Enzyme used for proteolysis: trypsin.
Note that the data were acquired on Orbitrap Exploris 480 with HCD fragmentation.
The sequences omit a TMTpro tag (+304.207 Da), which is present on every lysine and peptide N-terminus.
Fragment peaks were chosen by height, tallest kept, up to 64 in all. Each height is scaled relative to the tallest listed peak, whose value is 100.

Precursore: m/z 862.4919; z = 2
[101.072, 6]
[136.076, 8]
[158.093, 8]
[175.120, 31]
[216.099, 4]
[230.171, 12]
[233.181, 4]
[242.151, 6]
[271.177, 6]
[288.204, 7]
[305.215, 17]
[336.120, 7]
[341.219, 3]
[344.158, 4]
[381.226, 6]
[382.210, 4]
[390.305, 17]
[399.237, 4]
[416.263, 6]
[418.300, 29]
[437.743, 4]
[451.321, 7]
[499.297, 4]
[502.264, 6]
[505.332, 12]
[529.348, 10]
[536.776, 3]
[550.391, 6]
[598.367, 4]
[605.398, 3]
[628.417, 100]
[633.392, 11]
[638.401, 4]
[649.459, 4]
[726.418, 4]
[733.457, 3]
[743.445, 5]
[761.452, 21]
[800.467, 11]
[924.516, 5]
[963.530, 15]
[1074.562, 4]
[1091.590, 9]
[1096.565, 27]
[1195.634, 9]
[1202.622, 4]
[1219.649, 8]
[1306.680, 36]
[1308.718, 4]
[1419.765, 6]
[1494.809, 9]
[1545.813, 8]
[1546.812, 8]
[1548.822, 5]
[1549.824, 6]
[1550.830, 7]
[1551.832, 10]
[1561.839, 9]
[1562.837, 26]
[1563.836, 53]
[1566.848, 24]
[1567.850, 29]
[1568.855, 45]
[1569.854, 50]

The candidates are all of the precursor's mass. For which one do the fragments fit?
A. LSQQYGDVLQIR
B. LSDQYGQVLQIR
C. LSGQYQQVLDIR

Answer: A

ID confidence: 99%
Explained peaks: 101.07 = imm. Q, 136.08 = imm. Y, 158.09 = y1-NH3, 175.12 = y1, 216.10 = SQ internal, 242.15 = LQ internal, 271.18 = y2-NH3, 288.20 = y2, 305.22 = whole tag, 336.12 = YGD internal, 341.22 = VLQ internal, 344.16 = SQQ internal, 390.31 = a1, 399.24 = y3-NH3, 416.26 = y3, 418.30 = b1, 505.33 = b2, 529.35 = y4, 605.40 = a3, 628.42 = y5, 633.39 = b3, 726.42 = y6-NH3, 733.46 = a4, 743.45 = y6, 761.45 = b4, 800.47 = y7, 924.52 = b5, 963.53 = y8, 1074.56 = y9-NH3, 1091.59 = y9, 1096.57 = b7, 1195.63 = b8, 1202.62 = y10-NH3, 1219.65 = y10, 1306.68 = y11, 1308.72 = b9